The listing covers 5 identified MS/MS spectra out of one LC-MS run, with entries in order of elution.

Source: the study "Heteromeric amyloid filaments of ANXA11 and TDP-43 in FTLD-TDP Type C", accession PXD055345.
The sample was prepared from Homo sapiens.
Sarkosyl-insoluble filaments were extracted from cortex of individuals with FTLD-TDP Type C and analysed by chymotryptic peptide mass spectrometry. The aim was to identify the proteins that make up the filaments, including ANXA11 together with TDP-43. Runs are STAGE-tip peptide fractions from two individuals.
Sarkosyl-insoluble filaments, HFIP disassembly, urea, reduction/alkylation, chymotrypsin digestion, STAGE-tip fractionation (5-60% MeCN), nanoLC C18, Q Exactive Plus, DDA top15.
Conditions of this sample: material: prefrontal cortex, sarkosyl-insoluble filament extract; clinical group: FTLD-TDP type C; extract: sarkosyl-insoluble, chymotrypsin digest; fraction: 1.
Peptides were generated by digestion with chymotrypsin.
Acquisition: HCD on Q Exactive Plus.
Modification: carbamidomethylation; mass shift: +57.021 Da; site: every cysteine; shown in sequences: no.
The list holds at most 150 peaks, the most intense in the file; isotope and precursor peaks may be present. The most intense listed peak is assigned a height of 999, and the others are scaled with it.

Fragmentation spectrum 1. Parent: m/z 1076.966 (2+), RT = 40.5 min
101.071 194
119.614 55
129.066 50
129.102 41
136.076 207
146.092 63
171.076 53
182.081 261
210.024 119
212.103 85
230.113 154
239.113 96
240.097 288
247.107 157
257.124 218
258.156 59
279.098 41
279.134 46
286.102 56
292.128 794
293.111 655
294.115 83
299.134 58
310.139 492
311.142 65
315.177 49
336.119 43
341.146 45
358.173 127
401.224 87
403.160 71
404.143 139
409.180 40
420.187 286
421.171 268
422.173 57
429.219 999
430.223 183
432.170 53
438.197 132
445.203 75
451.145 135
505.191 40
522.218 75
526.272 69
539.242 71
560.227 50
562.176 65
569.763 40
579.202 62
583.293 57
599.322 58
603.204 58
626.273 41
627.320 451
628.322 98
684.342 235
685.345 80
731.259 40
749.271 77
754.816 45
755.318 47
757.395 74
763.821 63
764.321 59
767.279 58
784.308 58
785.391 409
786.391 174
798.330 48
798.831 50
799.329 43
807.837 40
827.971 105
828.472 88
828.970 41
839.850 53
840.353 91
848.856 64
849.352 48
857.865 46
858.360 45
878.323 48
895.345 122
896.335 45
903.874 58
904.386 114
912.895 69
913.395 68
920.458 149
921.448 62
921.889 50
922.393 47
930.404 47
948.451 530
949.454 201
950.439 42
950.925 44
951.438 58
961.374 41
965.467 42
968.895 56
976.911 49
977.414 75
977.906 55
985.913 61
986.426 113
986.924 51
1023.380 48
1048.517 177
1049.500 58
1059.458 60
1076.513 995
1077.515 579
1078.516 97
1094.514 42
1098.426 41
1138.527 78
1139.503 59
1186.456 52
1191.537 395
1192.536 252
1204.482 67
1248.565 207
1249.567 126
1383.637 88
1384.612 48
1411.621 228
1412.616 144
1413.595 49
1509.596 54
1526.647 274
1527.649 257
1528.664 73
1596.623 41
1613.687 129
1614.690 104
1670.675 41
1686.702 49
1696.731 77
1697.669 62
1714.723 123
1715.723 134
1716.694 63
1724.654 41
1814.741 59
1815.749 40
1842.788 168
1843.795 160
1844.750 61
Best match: RTGNPTGTYQN[+0.9840]GYDSTQQY via the M+1 peak (90%)
Formula: C90H130N26O36
Marked peaks:
m/z 182.081: y1+
m/z 310.139: y2+
m/z 438.197: y3+
m/z 539.242: y4+
m/z 626.273: y5+
m/z 1204.482: y10+
m/z 258.156: b2+
m/z 315.177: b3+
m/z 429.219: b4+
m/z 526.272: b5+
m/z 627.320: b6+
m/z 684.342: b7+
m/z 785.391: b8+
m/z 948.451: b9+
m/z 1191.537: b11+
m/z 1248.565: b12+
m/z 1411.621: b13+
m/z 1526.647: b14+
m/z 763.821: b14++
m/z 1613.687: b15+
m/z 1714.723: b16+
m/z 857.865: b16++
m/z 1842.788: b17+
m/z 921.889: b17++
m/z 292.128: y2-H2O+
m/z 293.111: y2-NH3+
m/z 420.187: y3-H2O+
m/z 421.171: y3-NH3+
m/z 522.218: y4-NH3+
m/z 1186.456: y10-H2O+
m/z 754.816: b14-H2O++
m/z 755.318: b14-NH3++
m/z 798.330: b15-H2O++
m/z 1696.731: b16-H2O+
m/z 848.856: b16-H2O++
m/z 912.895: b17-H2O++
m/z 976.911: b18-H2O++
m/z 977.414: b18-NH3++
m/z 401.224: a4+
m/z 599.322: a6+
m/z 757.395: a8+
m/z 920.458: a9+
m/z 212.103: NP internal
m/z 230.113: TQ internal
m/z 257.124: QQ internal
m/z 279.098: YD internal
m/z 336.119: N[+0.9840]GY internal
m/z 358.173: TQQ internal
m/z 432.170: DSTQ internal
m/z 445.203: STQQ internal
m/z 451.145: N[+0.9840]GYD internal
m/z 101.071: Imm-Q
m/z 136.076: Imm-Y
m/z 294.115: y2-NH3+ M+1
m/z 311.142: y2+ M+1
m/z 422.173: y3-NH3+ M+1
m/z 430.223: b4+ M+1
m/z 628.322: b6+ M+1
m/z 685.345: b7+ M+1
m/z 764.321: b14++ M+1
m/z 786.391: b8+ M+1
m/z 798.831: b15-H2O++ M+1
m/z 799.329: b15-H2O++ M+2
m/z 849.352: b16-H2O++ M+1
m/z 858.360: b16++ M+1
m/z 913.395: b17-H2O++ M+1
m/z 922.393: b17++ M+1
m/z 949.454: b9+ M+1
m/z 1192.536: b11+ M+1
m/z 1249.567: b12+ M+1
m/z 1412.616: b13+ M+1
m/z 1527.649: b14+ M+1
m/z 1528.664: b14+ M+2
m/z 1614.690: b15+ M+1
m/z 1715.723: b16+ M+1
m/z 1843.795: b17+ M+1

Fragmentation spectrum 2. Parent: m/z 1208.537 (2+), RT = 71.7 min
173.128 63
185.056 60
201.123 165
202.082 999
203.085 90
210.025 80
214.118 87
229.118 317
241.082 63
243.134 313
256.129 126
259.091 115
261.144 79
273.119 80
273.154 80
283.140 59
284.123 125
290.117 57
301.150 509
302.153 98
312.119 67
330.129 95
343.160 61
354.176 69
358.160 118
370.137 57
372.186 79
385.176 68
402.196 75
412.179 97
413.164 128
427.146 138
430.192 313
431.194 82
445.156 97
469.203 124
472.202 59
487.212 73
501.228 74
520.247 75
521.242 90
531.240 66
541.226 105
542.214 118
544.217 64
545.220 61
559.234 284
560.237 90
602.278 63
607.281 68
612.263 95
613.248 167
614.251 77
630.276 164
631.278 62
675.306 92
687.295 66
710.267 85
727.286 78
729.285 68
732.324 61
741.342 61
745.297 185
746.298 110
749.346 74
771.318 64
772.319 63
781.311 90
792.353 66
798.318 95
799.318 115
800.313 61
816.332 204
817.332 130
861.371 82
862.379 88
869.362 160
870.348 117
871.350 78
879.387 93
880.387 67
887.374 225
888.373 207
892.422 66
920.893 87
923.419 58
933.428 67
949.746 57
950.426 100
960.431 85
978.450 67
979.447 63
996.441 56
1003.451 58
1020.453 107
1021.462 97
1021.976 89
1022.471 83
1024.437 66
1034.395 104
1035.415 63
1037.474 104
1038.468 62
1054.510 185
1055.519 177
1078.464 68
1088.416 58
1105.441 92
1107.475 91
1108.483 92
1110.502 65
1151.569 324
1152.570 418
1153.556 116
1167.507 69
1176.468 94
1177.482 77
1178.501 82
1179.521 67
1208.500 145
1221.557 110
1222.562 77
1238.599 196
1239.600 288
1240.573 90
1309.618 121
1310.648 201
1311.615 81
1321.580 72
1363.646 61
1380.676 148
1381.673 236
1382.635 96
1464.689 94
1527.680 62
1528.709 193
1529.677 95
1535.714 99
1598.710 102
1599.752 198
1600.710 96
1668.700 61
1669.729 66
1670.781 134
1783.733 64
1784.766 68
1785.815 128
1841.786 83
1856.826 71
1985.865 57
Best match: SNVEEADAAM[+15.9949]AASPHAVDGNTVEL via the M+2 peak (85%)
Formula: C98H156N28O41S
Marked peaks:
m/z 261.144: y2+
m/z 1054.510: y10+
m/z 1151.569: y11+
m/z 1238.599: y12+
m/z 1309.618: y13+
m/z 1380.676: y14+
m/z 202.082: b2+
m/z 301.150: b3+
m/z 430.192: b4+
m/z 559.234: b5+
m/z 630.276: b6+
m/z 745.297: b7+
m/z 816.332: b8+
m/z 887.374: b9+
m/z 1034.395: b10+
m/z 1105.441: b11+
m/z 1176.468: b12+
m/z 243.134: y2-H2O+
m/z 1037.474: y10-NH3+
m/z 1221.557: y12-NH3+
m/z 1363.646: y14-NH3+
m/z 185.056: b2-NH3+
m/z 283.140: b3-H2O+
m/z 284.123: b3-NH3+
m/z 412.179: b4-H2O+
m/z 413.164: b4-NH3+
m/z 541.226: b5-H2O+
m/z 542.214: b5-NH3+
m/z 612.263: b6-H2O+
m/z 613.248: b6-NH3+
m/z 727.286: b7-H2O+
m/z 798.318: b8-H2O+
m/z 799.318: b8-NH3+
m/z 869.362: b9-H2O+
m/z 870.348: b9-NH3+
m/z 1088.416: b11-NH3+
m/z 273.154: a3+
m/z 402.196: a4+
m/z 531.240: a5+
m/z 602.278: a6+
m/z 173.128: TV-CO internal
m/z 201.123: TV internal
m/z 214.118: NV internal
m/z 229.118: VE internal
m/z 241.082: EE-H2O internal
m/z 256.129: ASP internal
m/z 259.091: EE internal
m/z 273.119: GNT internal
m/z 290.117: AAM[+15.9949] internal
m/z 312.119: EEA-H2O internal
m/z 330.129: EEA internal
m/z 343.160: NVE internal
m/z 358.160: VEE internal
m/z 372.186: GNTV internal
m/z 445.156: EEAD internal
m/z 472.202: NVEE internal
m/z 520.247: PHAVD internal
m/z 203.085: b2+ M+1
m/z 302.153: b3+ M+1
m/z 431.194: b4+ M+1
m/z 560.237: b5+ M+1
m/z 614.251: b6-NH3+ M+1
m/z 631.278: b6+ M+1
m/z 746.298: b7+ M+1
m/z 817.332: b8+ M+1
m/z 871.350: b9-NH3+ M+1
m/z 888.373: b9+ M+1
m/z 1038.468: y10-NH3+ M+1
m/z 1055.519: y10+ M+1
m/z 1152.570: y11+ M+1
m/z 1222.562: y12-NH3+ M+1
m/z 1239.600: y12+ M+1
m/z 1381.673: y14+ M+1

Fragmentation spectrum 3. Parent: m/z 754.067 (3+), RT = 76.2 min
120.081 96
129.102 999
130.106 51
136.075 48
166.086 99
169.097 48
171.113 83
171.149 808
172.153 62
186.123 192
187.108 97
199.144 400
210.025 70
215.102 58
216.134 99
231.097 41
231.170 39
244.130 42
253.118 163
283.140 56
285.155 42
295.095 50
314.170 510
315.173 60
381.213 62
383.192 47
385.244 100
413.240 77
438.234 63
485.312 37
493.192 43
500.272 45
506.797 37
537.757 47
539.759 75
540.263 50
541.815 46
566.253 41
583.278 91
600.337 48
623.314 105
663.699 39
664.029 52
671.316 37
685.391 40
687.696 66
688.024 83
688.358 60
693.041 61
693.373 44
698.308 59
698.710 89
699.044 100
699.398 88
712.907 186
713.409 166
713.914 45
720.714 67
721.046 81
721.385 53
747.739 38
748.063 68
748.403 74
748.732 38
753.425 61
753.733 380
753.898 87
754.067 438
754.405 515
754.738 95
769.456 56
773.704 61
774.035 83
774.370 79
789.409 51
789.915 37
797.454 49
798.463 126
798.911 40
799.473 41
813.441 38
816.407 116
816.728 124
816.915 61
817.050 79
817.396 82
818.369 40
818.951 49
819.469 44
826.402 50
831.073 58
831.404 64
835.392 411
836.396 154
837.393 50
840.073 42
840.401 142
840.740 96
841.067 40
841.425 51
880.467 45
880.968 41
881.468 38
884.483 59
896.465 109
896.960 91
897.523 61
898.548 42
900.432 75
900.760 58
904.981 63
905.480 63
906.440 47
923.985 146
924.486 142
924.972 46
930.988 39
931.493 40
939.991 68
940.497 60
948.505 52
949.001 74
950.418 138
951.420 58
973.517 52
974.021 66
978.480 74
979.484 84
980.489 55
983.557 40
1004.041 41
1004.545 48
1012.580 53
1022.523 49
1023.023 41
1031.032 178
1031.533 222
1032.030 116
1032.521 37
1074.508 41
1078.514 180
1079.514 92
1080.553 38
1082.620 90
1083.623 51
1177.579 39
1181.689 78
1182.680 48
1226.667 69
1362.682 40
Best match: VVDVSKGIVNAVKDPDANGKSF via the M+1 peak (99%)
Formula: C99H163N27O33
Marked peaks:
m/z 166.086: y1+
m/z 253.118: y2+
m/z 381.213: y3+
m/z 438.234: y4+
m/z 623.314: y6+
m/z 835.392: y8+
m/z 950.418: y9+
m/z 1078.514: y10+
m/z 539.759: y10++
m/z 1177.579: y11+
m/z 880.467: y17++
m/z 923.985: y18++
m/z 973.517: y19++
m/z 1031.032: y20++
m/z 1080.553: y21++
m/z 720.714: y21+++
m/z 199.144: b2+
m/z 314.170: b3+
m/z 413.240: b4+
m/z 500.272: b5+
m/z 685.391: b7+
m/z 798.463: b8+
m/z 1082.620: b11+
m/z 541.815: b11++
m/z 1181.689: b12+
m/z 712.907: b14++
m/z 818.951: b16++
m/z 939.991: b19++
m/z 1004.041: b20++
m/z 818.369: y8-NH3+
m/z 1022.523: y20-NH3++
m/z 930.988: b19-H2O++
m/z 171.149: a2+
m/z 385.244: a4+
m/z 747.739: precursor-H2O+++
m/z 748.063: precursor-NH3+++
m/z 753.733: precursor+++
m/z 169.097: VS-H2O internal
m/z 171.113: GI internal
m/z 186.123: KG internal
m/z 187.108: VS internal
m/z 215.102: VD internal
m/z 216.134: SK internal
m/z 244.130: KD internal
m/z 285.155: VNA internal
m/z 583.278: PDANGK internal
m/z 120.081: Imm-F
m/z 172.153: a2+ M+1
m/z 315.173: b3+ M+1
m/z 540.263: y10++ M+1
m/z 713.409: b14++ M+1
m/z 713.914: b14++ M+2
m/z 721.046: y21+++ M+1
m/z 721.385: y21+++ M+2
m/z 748.403: precursor-NH3+++ M+1
m/z 748.732: precursor-NH3+++ M+2
m/z 754.067: precursor+++ M+1
m/z 754.405: precursor+++ M+2
m/z 754.738: precursor+++ M+3
m/z 799.473: b8+ M+1
m/z 836.396: y8+ M+1
m/z 837.393: y8+ M+2
m/z 880.968: y17++ M+1
m/z 881.468: y17++ M+2
m/z 924.486: y18++ M+1
m/z 931.493: b19-H2O++ M+1
m/z 940.497: b19++ M+1
m/z 951.420: y9+ M+1
m/z 974.021: y19++ M+1
m/z 1004.545: b20++ M+1
m/z 1023.023: y20-NH3++ M+1
m/z 1031.533: y20++ M+1
m/z 1032.030: y20++ M+2
m/z 1079.514: y10+ M+1
m/z 1083.623: b11+ M+1

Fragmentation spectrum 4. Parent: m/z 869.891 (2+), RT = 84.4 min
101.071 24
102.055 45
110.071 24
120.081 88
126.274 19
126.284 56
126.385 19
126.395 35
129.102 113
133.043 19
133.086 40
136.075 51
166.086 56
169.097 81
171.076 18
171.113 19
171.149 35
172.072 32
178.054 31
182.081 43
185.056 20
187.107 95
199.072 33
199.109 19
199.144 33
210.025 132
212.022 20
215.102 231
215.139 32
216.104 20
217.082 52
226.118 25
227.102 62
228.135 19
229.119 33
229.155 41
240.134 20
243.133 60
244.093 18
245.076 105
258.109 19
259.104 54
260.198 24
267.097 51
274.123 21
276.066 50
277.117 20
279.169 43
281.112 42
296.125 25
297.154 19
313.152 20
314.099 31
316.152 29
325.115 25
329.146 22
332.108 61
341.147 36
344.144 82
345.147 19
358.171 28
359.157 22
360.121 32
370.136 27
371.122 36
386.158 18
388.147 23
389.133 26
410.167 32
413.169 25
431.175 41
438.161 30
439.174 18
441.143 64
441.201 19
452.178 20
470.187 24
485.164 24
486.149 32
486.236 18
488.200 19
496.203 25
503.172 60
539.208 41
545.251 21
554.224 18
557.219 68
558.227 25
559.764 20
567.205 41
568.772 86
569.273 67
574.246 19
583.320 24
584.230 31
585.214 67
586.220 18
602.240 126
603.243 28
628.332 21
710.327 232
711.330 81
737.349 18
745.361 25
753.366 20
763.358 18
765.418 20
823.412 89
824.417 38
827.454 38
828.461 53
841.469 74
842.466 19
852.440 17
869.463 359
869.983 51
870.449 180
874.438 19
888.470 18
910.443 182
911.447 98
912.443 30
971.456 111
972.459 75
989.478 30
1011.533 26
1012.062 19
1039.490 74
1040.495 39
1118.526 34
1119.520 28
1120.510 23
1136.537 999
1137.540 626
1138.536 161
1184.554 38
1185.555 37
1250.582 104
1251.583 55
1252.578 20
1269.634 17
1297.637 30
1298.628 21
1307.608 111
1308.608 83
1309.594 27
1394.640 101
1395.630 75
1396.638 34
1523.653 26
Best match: VDESGNPESIRICDF via the M+1 peak (99%)
Formula: C72H112N20O28S
Marked peaks:
m/z 166.086: y1+
m/z 281.112: y2+
m/z 441.143: y3+
m/z 554.224: y4+
m/z 710.327: y5+
m/z 823.412: y6+
m/z 910.443: y7+
m/z 1039.490: y8+
m/z 1136.537: y9+
m/z 568.772: y9++
m/z 1250.582: y10+
m/z 1307.608: y11+
m/z 1394.640: y12+
m/z 215.102: b2+
m/z 344.144: b3+
m/z 431.175: b4+
m/z 488.200: b5+
m/z 602.240: b6+
m/z 1184.554: b11+
m/z 1297.637: b12+
m/z 1118.526: y9-H2O+
m/z 559.764: y9-H2O++
m/z 413.169: b4-H2O+
m/z 470.187: b5-H2O+
m/z 584.230: b6-H2O+
m/z 585.214: b6-NH3+
m/z 187.107: a2+
m/z 316.152: a3+
m/z 574.246: a6+
m/z 1269.634: a12+
m/z 172.072: GN internal
m/z 199.072: ES-H2O internal
m/z 199.109: PE-CO internal
m/z 217.082: ES internal
m/z 227.102: PE internal
m/z 245.076: DE internal
m/z 259.104: SGN internal
m/z 274.123: IC internal
m/z 276.066: CD internal
m/z 314.099: DES-H2O internal
m/z 332.108: DES internal
m/z 341.147: NPE internal
m/z 388.147: ESGN internal
m/z 545.251: RICD internal
m/z 583.320: PESIR internal
m/z 102.055: Imm-E
m/z 120.081: Imm-F
m/z 133.043: Imm-C(cam)
m/z 216.104: b2+ M+1
m/z 345.147: b3+ M+1
m/z 569.273: y9++ M+1
m/z 586.220: b6-NH3+ M+1
m/z 603.243: b6+ M+1
m/z 711.330: y5+ M+1
m/z 824.417: y6+ M+1
m/z 911.447: y7+ M+1
m/z 912.443: y7+ M+2
m/z 1040.495: y8+ M+1
m/z 1119.520: y9-H2O+ M+1
m/z 1137.540: y9+ M+1
m/z 1138.536: y9+ M+2
m/z 1185.555: b11+ M+1
m/z 1251.583: y10+ M+1
m/z 1252.578: y10+ M+2
m/z 1308.608: y11+ M+1

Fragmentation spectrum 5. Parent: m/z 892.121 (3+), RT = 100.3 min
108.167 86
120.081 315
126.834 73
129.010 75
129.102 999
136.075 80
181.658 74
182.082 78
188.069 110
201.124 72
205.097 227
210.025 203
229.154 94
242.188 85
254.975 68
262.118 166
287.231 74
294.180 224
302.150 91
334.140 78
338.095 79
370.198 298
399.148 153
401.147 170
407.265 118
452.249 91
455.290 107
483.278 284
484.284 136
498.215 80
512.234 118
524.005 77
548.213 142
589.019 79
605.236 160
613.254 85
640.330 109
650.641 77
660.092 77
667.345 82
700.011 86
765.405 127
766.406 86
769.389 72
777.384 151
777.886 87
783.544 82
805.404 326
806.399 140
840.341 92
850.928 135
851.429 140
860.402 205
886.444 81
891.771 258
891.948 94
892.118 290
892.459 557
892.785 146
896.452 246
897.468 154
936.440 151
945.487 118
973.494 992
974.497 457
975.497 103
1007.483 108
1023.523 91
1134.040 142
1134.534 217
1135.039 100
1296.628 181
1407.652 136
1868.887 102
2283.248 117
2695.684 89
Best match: DMACRIILPPEKELAMPGEDLKF via the M+1 peak (90%)
Formula: C118H193N29O35S3
Marked peaks:
m/z 294.180: y2+
m/z 407.265: y3+
m/z 805.404: y7+
m/z 936.440: y8+
m/z 1007.483: y9+
m/z 850.928: y15++
m/z 860.402: b7+
m/z 973.494: b8+
m/z 1296.628: b11+
m/z 777.384: b13++
m/z 1134.040: b20++
m/z 399.148: PGED internal
m/z 452.249: PPEK internal
m/z 512.234: PGEDL internal
m/z 640.330: PGEDLK internal
m/z 120.081: Imm-F
m/z 777.886: b13++ M+1
m/z 851.429: y15++ M+1
m/z 974.497: b8+ M+1
m/z 975.497: b8+ M+2
m/z 1134.534: b20++ M+1
m/z 1135.039: b20++ M+2